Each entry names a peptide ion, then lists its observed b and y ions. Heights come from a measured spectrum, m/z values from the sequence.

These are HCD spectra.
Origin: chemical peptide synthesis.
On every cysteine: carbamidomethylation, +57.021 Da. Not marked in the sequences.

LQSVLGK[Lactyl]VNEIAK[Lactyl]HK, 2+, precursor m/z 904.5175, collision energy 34
[147.113,62] [y1]
[242.150,90] [b2]
[284.172,28] [y2]
[329.182,37] [b3]
[428.250,14] [b4]
[484.288,24] [y3]
[555.325,34] [y4]
[668.409,13] [y5]
[690.896,9] [y11^2]
[798.472,11] [b7]
[911.495,45] [y7]
[1010.563,40] [y8]
[1011.583,10] [b9]
[1210.679,20] [y9]
[1267.700,100] [y10]
[1380.785,64] [y11]
[1479.853,15] [y12]
[1566.885,27] [y13]

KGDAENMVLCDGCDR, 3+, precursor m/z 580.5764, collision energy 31
[175.119,100] [y1]
[186.124,8] [b2]
[290.146,2] [y2]
[311.616,3] [y5^2]
[372.188,1] [b4]
[373.661,3] [b7^2]
[391.631,14] [y6^2]
[423.195,3] [b8^2]
[450.177,8] [y3]
[501.230,9] [b5]
[507.198,40] [y4]
[615.273,35] [b6]
[622.225,35] [y5]
[746.314,43] [b7]
[782.256,59] [y6]
[845.382,41] [b8]
[895.340,47] [y7]
[958.466,3] [b9]
[994.408,1] [y8]

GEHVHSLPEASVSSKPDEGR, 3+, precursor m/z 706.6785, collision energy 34
[175.119,31] [y1]
[232.140,28] [y2]
[324.130,56] [b3]
[324.148,7] [b6^2]
[361.183,41] [y3]
[423.199,24] [b4]
[429.217,7] [b8^2]
[438.215,10] [y8^2]
[476.210,7] [y4]
[493.738,16] [b9^2]
[529.257,13] [b10^2]
[531.265,9] [y10^2]
[560.258,18] [b5]
[566.783,7] [y11^2]
[572.773,12] [b11^2]
[573.263,100] [y5]
[647.290,9] [b6]
[679.831,32] [y13^2]
[701.358,14] [y6]
[760.374,44] [b7]
[779.889,9] [y15^2]
[788.390,30] [y7]
[848.418,20] [y16^2]
[875.422,87] [y8]
[974.490,14] [y9]
[986.469,8] [b9]
[1057.506,13] [b10]
[1061.522,16] [y10]
[1132.559,8] [y11]
[1358.655,32] [y13]

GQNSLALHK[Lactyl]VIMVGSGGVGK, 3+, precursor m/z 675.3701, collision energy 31
[147.113,62] [y1]
[152.105,3] [y3^2]
[186.087,96] [b2]
[204.134,40] [y2]
[300.130,13] [b3]
[303.203,6] [y3]
[330.687,2] [y8^2]
[360.224,12] [y4]
[417.246,13] [y5]
[500.246,12] [b5]
[504.278,20] [y6]
[511.275,20] [b9^2]
[560.809,2] [b10^2]
[561.299,100] [y7]
[571.283,6] [b6]
[660.367,68] [y8]
[670.871,12] [y13^2]
[727.413,12] [y14^2]
[732.406,3] [b13^2]
[760.916,2] [b14^2]
[762.932,15] [y15^2]
[791.408,68] [y9]
[819.474,10] [y16^2]
[821.426,9] [b8]
[861.454,2] [b17^2]
[862.990,20] [y17^2]
[904.492,37] [y10]
[920.011,25] [y18^2]
[1003.560,9] [y11]
[1021.543,15] [b9]
[1120.611,25] [b10]
[1203.677,16] [y12]
[1233.695,5] [b11]
[1340.735,4] [y13]
[1364.735,1] [b12]

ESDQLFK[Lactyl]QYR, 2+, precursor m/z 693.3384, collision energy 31
[175.119,34] [y1]
[217.082,5] [b2]
[338.182,25] [y2]
[407.216,4] [y5^2]
[460.167,10] [b4]
[463.758,1] [y6^2]
[466.241,38] [y3]
[527.788,2] [y7^2]
[573.251,5] [b5]
[585.301,1] [y8^2]
[666.357,58] [y4]
[720.320,1] [b6]
[813.425,100] [y5]
[926.509,38] [y6]
[1054.568,8] [y7]
[1169.595,9] [y8]
[1256.627,2] [y9]

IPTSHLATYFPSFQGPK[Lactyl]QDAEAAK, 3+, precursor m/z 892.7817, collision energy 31
[147.113,63] [y1]
[211.144,19] [b2]
[218.150,6] [y2]
[289.187,28] [y3]
[399.224,22] [b4]
[418.230,5] [y4]
[466.738,18] [y8^2]
[489.267,39] [y5]
[515.264,37] [y9^2]
[536.283,10] [b5]
[543.775,66] [y10^2]
[566.295,10] [b10^2]
[604.294,42] [y6]
[607.804,6] [y11^2]
[658.338,14] [b12^2]
[681.338,19] [y12^2]
[720.404,27] [b7]
[732.352,19] [y7]
[773.381,43] [y14^2]
[821.452,8] [b8]
[824.412,6] [b15^2]
[846.915,30] [y15^2]
[932.468,20] [y8]
[984.515,46] [b9]
[1029.521,43] [y9]
[1086.543,100] [y10]
[1131.583,73] [b10]
[1228.636,4] [b11]
[1233.600,24] [y22^2]
[1265.616,4] [b23^2]
[1315.668,3] [b12]
[1361.670,32] [y12]
[1448.702,7] [y13]
[1462.737,15] [b13]
[1545.754,10] [y14]
[1590.795,4] [b14]
[1692.823,6] [y15]